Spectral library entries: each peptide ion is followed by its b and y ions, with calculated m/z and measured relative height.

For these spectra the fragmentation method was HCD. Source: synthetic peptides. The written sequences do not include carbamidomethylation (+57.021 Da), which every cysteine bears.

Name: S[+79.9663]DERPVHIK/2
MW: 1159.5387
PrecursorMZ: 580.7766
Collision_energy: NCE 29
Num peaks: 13
147.113 320 y1
260.197 270 y2
375.243 60 y6^2
397.256 80 y3
439.764 999 y7^2
451.182 310 b7^2
497.277 100 y8^2
507.724 30 b8^2
568.176 50 b4
593.377 90 y5
764.297 60 b6
901.356 160 b7
1014.440 50 b8

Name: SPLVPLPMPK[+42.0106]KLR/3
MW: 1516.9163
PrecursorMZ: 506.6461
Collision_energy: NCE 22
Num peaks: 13
185.092 50 b2
298.176 150 b3
342.232 30 y5^2
397.245 180 b4
456.278 160 y7^2
512.820 10 y8^2
561.347 999 y9^2
607.381 30 b6
610.881 190 y10^2
667.423 210 y11^2
683.456 80 y5
715.949 10 y12^2
911.549 60 y7

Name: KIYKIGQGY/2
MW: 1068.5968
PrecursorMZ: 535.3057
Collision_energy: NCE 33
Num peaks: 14
182.081 197 y1
239.103 123 y2
242.186 99 b2
352.229 12 b6^2
367.161 37 y3
405.250 197 b3
424.183 37 y4
533.345 49 b4
537.267 173 y5
646.429 62 b5
665.362 247 y6
828.425 999 y7
831.509 37 b7
941.509 358 y8

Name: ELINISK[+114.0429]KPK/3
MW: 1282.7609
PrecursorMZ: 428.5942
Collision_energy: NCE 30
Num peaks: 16
147.113 70 y1
243.134 50 b2
244.166 330 y2
307.703 20 y4^2
351.219 300 y5^2
372.261 160 y3
407.761 420 y6^2
464.782 999 y7^2
470.261 110 b4
521.324 579 y8^2
577.866 50 y9^2
614.398 130 y4
670.377 20 b6
701.430 869 y5
814.515 220 y6
928.557 120 y7

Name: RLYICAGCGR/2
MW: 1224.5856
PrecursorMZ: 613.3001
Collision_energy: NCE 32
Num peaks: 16
175.119 643 y1
232.140 110 y2
392.171 55 y3
433.256 246 b3
449.193 96 y4
520.230 315 y5
546.340 424 b4
680.260 383 y6
706.370 301 b5
777.408 356 b6
793.344 452 y7
834.429 534 b7
956.408 739 y8
994.460 205 b8
1051.481 315 b9
1069.492 999 y9